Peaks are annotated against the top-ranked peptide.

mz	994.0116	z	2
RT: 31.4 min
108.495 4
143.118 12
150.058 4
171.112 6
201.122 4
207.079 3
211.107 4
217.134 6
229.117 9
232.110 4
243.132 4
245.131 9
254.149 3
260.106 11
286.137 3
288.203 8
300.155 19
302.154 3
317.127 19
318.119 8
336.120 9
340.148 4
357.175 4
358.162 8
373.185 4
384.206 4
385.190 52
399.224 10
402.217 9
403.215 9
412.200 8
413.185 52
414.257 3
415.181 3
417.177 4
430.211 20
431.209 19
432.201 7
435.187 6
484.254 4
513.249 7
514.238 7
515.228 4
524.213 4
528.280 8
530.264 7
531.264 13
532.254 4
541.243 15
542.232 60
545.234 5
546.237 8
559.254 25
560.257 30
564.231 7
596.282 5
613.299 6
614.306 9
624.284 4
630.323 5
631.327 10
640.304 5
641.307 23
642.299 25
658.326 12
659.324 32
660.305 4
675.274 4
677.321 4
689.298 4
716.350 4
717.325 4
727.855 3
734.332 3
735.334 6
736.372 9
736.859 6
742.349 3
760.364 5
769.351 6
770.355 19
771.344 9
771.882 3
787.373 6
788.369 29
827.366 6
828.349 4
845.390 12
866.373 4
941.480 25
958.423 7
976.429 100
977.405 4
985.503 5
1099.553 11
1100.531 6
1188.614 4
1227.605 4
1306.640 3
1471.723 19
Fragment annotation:
  288.203 y2+ +IR
  941.480 y10+
  1099.553 y12+ +GT
  1227.605 y13+ +Q
  614.306 y13++
  1471.723 y15+ +PF
  736.372 y15++
  771.882 y16++ +A
  245.131 b2+ +IM
  513.249 y11-NH3++
  727.855 y15-NH3++
  217.134 a2+
  985.503 prec-NH3++
Peptide: IMLSAPFQGTPGAGQGADIR - strong, 90%
Chemical formula: C86H139N25O27S
Monoisotopic mass: 1985.9993 Da
Precursor mass error: +4.7 ppm
Cleavages seen: 7 of 19
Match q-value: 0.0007
Protein: chitinase (Amuc_2164, B2UPU3)
Protein positions: 895-914
Species: Akkermansia muciniphila
Precursor neutral mass: 1986.009 Da
Order taken from the database: I1-M2, L3-S4, P6-F7, G9-T10, P11-D18, I19-R20

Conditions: Sample: Akkermansia muciniphila ATCC BAA-835. The study examines how the gut bacterium Akkermansia muciniphila MucT adapts at the proteome level to dietary proanthocyanidins, with attention to iron acquisition and xenosiderophore uptake. Cultures were grown in basal medium with cranberry PACs, grape skin PACs, urolithin A or a vehicle control, in triplicate, and harvested after 12 and 21 hours. The protease used was trypsin. How were the spectra acquired? On Orbitrap Exploris 480, using HCD.